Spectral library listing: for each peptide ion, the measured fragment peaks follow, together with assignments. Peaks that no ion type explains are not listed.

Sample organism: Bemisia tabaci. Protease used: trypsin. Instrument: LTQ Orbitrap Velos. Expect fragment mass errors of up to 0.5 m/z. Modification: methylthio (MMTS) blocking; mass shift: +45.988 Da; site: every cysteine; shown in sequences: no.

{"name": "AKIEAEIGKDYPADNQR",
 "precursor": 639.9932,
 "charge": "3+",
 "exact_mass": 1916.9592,
 "x": [417.40, 528.41, 532.20, 553.74, 582.36, 603.28, 609.97, 700.32, 701.36, 703.39, 739.04, 751.60, 755.45, 803.53, 860.07, 863.39, 864.33, 978.28, 1218.51],
 "rel": [10.5, 7.4, 4.6, 4.7, 7.8, 8.3, 22.6, 33.6, 15.4, 7.0, 22.4, 7.3, 5.1, 36.6, 100.0, 6.9, 4.8, 6.7, 5.5],
 "label": ["y(3)", "b(10)++", "y(4)", "y(9)++", "y(10)++", "y(5)", "b(11)++", "y(6)", "y(6) 13C", "y(12)++", "y(13)++", "b(14)++", "b(7)", "y(14)++", "y(15)++", "y(7)", "y(7) 13C", "y(8)", "b(11)"]}
Match confidence: 99%

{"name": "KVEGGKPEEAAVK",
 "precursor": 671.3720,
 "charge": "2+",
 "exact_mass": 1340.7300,
 "x": [471.22, 493.39, 517.30, 548.86, 557.91, 598.39, 607.46, 662.62, 743.34, 744.33, 825.49, 954.36, 955.36, 968.33, 985.43, 986.40, 1096.38, 1097.39, 1114.39, 1115.38, 1195.51, 1196.47, 1213.41],
 "rel": [11.2, 8.5, 8.7, 56.5, 50.3, 50.7, 100.0, 69.2, 57.3, 23.5, 11.5, 15.4, 10.5, 8.7, 42.5, 19.3, 18.3, 13.6, 24.5, 15.0, 18.5, 11.3, 8.5],
 "label": ["b(5)", "y(10)++", "y(5)", "b(11)++ or y(11)-H2O++", "y(11)++", "b(12)++ or y(12)-H2O++", "y(12)++", "prec-H2O++", "y(7)", "y(7) 13C", "b(8)", "b(9)", "b(9) 13C", "y(10)-NH3", "y(10)", "y(10) 13C", "b(11)", "b(11) 13C", "y(11)", "y(11) 13C", "b(12)", "b(12) 13C", "y(12)"]}
Match confidence: 99%

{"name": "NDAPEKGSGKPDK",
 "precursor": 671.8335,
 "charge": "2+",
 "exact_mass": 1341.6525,
 "x": [230.13, 521.90, 548.41, 557.42, 598.87, 663.03, 663.76, 688.30, 816.42, 967.28, 984.31, 985.32, 1042.36, 1043.41, 1113.38, 1114.37, 1196.39],
 "rel": [4.2, 22.9, 23.4, 100.0, 36.2, 94.0, 12.9, 11.0, 6.5, 5.7, 21.4, 9.3, 23.4, 12.2, 7.8, 6.7, 4.4],
 "label": ["b(2)", "y(10)++", "y(11)-H2O++", "y(11)++", "b(12)++", "prec-H2O++", "prec-NH3++", "y(7)", "y(8)", "b(10)-NH3", "b(10)", "b(10) 13C", "y(10)", "y(10) 13C", "y(11)", "y(11) 13C", "b(12)"]}
Match confidence: 99%

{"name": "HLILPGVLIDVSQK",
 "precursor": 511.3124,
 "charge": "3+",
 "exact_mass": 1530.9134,
 "x": [366.15, 402.04, 422.58, 461.36, 477.40, 479.00, 536.52, 576.26, 577.26, 586.03, 629.55, 631.36, 632.38, 672.38, 689.33, 690.36, 693.56, 730.42, 731.43, 802.41, 803.43, 843.47, 844.48],
 "rel": [34.5, 57.6, 89.3, 15.2, 11.0, 80.3, 11.9, 86.7, 17.6, 40.5, 18.1, 25.8, 8.5, 5.4, 85.1, 22.3, 6.4, 100.0, 33.0, 32.8, 8.2, 32.4, 13.8],
 "label": ["b(7)++", "y(7)++", "b(8)++", "y(4)", "b(4)", "b(9)++", "b(10)++", "y(5)", "y(5) 13C", "b(11)++", "b(12)++", "b(6)", "b(6) 13C", "y(6)-NH3", "y(6)", "y(6) 13C", "b(13)++", "b(7)", "b(7) 13C", "y(7)", "y(7) 13C", "b(8)", "b(8) 13C"]}
Match confidence: 99%